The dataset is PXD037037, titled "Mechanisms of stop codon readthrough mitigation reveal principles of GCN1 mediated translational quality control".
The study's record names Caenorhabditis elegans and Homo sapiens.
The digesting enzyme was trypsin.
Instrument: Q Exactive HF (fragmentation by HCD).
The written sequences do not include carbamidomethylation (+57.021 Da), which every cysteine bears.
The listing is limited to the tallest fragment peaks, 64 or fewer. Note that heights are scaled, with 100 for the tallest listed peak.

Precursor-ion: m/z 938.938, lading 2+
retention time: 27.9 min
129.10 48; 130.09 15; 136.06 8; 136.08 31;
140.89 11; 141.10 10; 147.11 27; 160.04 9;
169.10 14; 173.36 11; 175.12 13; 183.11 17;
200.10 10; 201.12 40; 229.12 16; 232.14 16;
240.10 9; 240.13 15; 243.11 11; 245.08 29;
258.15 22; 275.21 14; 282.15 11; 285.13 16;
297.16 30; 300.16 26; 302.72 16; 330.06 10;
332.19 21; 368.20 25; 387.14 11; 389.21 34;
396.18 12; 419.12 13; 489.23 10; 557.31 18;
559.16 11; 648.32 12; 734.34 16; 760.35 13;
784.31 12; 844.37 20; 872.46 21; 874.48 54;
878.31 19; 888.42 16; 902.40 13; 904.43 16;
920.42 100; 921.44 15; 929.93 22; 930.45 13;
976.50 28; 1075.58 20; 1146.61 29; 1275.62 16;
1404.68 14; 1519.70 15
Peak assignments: y1-H2O at 129.10, y1-NH3 at 130.09, y1 at 147.11, a2 at 201.12, b2 at 229.12, y2 at 275.21, internal-EAV at 300.16, y5 at 648.32, y13 2+ at 760.35, b7-H2O at 784.31, parent-H2O 2+ at 929.93, y8 at 976.50, y9 at 1075.58, y10 at 1146.61, y11 at 1275.62, y12 at 1404.68, y13 at 1519.70
Putative peptide: EVEDEEAVEAKDEEKK
ID confidence: firm
Backbone bonds with an ion: 10 of 15
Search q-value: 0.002
Taxon: Caenorhabditis elegans
Measured neutral mass: 1875.861 Da